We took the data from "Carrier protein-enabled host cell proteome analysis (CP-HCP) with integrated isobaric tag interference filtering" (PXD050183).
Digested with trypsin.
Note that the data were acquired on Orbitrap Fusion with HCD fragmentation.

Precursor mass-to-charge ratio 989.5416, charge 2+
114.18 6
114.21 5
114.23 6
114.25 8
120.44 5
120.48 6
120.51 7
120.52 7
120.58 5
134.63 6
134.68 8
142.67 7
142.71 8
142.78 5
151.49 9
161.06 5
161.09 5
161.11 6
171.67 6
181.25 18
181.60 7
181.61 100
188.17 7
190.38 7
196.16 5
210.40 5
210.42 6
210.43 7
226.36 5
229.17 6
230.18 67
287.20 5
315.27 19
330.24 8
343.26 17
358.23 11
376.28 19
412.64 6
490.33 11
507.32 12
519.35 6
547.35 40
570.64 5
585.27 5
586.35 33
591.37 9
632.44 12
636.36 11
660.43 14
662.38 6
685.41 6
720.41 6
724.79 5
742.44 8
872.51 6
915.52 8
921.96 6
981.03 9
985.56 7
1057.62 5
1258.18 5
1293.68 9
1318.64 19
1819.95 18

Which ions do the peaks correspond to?
376.28: y1, 591.37: y3, 720.41: y4, 1318.64: y9, 343.26: b1, 490.33: b2, 547.35: b3, 660.43: b4, 872.51: b6, 315.27: a1, 519.35: a3, 632.44: a4, 981.03: parent-17^2+

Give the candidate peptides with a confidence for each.
(+229.16)-LFGIPDQEEETNK(+229.16) (prob. 99%)

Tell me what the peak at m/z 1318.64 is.
The peak at m/z 1318.64 is assigned to y9, which represents the last 9 residues (PDQEEETNK), charge 1+.